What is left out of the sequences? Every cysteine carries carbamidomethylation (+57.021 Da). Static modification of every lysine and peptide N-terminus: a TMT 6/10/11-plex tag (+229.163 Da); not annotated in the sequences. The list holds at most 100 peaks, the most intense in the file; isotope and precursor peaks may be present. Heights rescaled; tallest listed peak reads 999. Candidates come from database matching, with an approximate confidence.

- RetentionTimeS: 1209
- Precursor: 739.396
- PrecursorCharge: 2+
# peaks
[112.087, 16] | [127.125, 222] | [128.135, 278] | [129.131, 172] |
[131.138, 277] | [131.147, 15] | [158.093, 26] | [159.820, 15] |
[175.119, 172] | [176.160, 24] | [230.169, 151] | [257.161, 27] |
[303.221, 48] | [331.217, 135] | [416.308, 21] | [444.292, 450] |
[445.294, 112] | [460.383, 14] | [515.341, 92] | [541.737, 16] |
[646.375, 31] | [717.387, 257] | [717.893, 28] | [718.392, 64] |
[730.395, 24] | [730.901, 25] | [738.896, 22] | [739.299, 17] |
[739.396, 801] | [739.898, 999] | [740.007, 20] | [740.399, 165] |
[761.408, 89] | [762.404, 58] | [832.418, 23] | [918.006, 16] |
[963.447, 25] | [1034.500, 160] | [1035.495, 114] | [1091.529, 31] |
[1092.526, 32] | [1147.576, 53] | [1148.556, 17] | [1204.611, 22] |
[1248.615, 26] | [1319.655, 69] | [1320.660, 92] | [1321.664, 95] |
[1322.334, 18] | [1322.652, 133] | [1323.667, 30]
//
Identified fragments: 175.119 [y_1] | 444.292 [y_4] | 717.387 [y_7] | 832.418 [y_8] | 963.447 [y_9] | 1147.576 [y_11] | 331.217 [b_1] | 515.341 [b_3] | 646.375 [b_4] | 761.408 [b_5] | 1034.500 [b_8] | 1091.529 [b_9] | 1204.611 [b_10] | 158.093 [y_1-NH3] | 257.161 [y_2-NH3] | 303.221 [a_1] | 416.308 [a_2] | 730.395 [precursor-H2O 2+] | 739.396 [precursor 2+] | 112.087 [imm(R-NH3)] | 230.169 [tag ion] | 127.125 [tag reporter] | 128.135 [tag reporter] | 129.131 [tag reporter] | 131.138 [tag reporter] | 131.147 [tag reporter] | 445.294 [y_4 isotope] | 718.392 [y_7 isotope] | 730.901 [precursor-H2O 2+ isotope] | 739.898 [precursor 2+ isotope] | 740.399 [precursor 2+ 2nd isotope] | 1035.495 [b_8 isotope] | 1092.526 [b_9 isotope]
Peptide: TIAMDGTDGLVR (99%)
Chemical formula: C59[13C]4H109N16[15N]O21S | Bond coverage: 8 of 11 | Organism: Qipengyuania flava | Neutral mass: 1476.777 Da

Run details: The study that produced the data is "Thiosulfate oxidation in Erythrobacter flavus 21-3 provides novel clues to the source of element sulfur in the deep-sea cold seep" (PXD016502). Derived from Qipengyuania flava. Experimental condition: strain: 21-3; genome: CP032228; material: cells; genotype: wild type; medium: 2216E marine broth in artificial seawater. For digestion, trypsin was used. Which instrument and fragmentation? Q Exactive Plus and HCD.